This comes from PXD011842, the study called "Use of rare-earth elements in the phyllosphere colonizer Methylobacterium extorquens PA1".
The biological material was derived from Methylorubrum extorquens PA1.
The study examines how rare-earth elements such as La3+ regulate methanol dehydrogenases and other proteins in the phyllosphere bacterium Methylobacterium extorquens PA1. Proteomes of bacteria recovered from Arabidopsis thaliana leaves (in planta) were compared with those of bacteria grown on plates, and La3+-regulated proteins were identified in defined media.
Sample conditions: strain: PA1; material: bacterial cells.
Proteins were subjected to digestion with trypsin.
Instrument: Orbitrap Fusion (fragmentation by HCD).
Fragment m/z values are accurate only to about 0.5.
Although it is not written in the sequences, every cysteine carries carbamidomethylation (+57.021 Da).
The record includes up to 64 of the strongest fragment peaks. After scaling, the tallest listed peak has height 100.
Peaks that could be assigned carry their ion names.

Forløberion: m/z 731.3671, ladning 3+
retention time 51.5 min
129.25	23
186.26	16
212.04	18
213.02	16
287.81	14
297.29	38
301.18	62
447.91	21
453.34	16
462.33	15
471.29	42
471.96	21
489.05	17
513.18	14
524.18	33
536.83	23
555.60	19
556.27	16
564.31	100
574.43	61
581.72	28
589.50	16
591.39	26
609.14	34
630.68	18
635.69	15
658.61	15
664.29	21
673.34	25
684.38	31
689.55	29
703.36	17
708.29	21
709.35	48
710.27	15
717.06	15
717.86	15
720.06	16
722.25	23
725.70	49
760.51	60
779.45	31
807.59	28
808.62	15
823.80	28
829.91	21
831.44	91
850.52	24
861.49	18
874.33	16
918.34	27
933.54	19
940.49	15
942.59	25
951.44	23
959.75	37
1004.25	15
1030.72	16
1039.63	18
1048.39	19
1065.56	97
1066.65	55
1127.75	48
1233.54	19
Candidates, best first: no peptide assigned
Measured neutral mass: 2191.079 Da